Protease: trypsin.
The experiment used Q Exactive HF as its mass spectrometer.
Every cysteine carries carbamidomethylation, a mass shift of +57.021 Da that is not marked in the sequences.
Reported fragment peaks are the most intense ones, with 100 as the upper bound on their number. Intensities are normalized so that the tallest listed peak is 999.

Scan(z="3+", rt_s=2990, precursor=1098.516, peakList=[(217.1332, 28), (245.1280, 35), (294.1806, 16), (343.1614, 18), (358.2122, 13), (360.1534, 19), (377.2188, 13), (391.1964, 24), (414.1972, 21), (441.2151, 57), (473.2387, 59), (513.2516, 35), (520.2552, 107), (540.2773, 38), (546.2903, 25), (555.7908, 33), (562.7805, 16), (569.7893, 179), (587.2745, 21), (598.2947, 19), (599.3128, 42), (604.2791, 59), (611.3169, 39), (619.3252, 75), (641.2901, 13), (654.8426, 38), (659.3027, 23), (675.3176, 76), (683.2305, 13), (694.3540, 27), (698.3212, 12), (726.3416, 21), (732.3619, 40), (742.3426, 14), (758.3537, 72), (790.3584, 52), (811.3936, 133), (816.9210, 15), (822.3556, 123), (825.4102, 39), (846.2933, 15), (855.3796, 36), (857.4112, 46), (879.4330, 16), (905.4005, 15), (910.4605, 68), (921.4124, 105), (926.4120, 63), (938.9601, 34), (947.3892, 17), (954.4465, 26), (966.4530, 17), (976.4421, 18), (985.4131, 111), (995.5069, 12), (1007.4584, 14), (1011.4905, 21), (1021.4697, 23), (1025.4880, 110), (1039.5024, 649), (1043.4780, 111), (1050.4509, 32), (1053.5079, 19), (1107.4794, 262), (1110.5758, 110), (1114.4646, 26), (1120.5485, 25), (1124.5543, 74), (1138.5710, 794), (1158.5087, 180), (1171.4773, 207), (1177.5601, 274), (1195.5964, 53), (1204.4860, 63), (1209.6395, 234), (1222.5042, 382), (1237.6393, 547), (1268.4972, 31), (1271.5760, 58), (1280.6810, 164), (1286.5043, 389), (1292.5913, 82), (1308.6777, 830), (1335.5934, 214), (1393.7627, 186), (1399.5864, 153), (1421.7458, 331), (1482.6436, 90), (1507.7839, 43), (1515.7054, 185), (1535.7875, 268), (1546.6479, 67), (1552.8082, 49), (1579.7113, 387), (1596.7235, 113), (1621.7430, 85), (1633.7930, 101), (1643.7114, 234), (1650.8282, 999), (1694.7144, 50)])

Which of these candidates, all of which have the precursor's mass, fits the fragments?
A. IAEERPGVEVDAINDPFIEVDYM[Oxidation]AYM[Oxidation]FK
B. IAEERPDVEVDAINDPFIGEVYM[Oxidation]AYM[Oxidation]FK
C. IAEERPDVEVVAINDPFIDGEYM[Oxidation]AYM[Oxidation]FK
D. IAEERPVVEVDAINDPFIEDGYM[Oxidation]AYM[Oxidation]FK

Which one? C, IAEERPDVEVVAINDPFIDGEYM[Oxidation]AYM[Oxidation]FK. Matching the b and y ions to the spectrum gives 10 for A, 13 for B, 24 for C and 18 for D.

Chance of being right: 99%
What each peak is:
internal-PF-28: 217.1332
internal-PF: 245.1280
y2: 294.1806
internal-IND: 343.1614
internal-PFI: 358.2122
internal-DPF: 360.1534
y3-64: 377.2188
internal-AIND: 414.1972
y3: 441.2151
internal-DPFI: 473.2387
b9^2: 520.2552
y4-64: 540.2773
b10^2: 569.7893
b5: 599.3128
y4: 604.2791
y5-64: 611.3169
b11^2: 619.3252
b12^2: 654.8426
internal-PFIDGE: 659.3027
y5: 675.3176
y6-64: 758.3537
b7: 811.3936
b15-18^2: 816.9210
y6: 822.3556
b8: 910.4605
y7-64: 921.4124
y7: 985.4131
b18-18^2: 995.5069
b9: 1039.5024
y8-64: 1050.4509
y9-64: 1107.4794
a10: 1110.5758
y8: 1114.4646
b10: 1138.5710
y9: 1171.4773
a11: 1209.6395
y10-64: 1222.5042
b11: 1237.6393
y10-18: 1268.4972
a12: 1280.6810
y10: 1286.5043
b12: 1308.6777
y11-64: 1335.5934
y11: 1399.5864
y12: 1546.6479
y13-64: 1579.7113
b15-17: 1633.7930
y13: 1643.7114
b15: 1650.8282
Apparently also in the isolation window: LYNWSIEDPNSFWAEQAK [z=2] - b3 391.1964, y5 546.2903, y6 732.3619, y7 879.4330, y10 1177.5601, y11 1292.5913, y14 1621.7430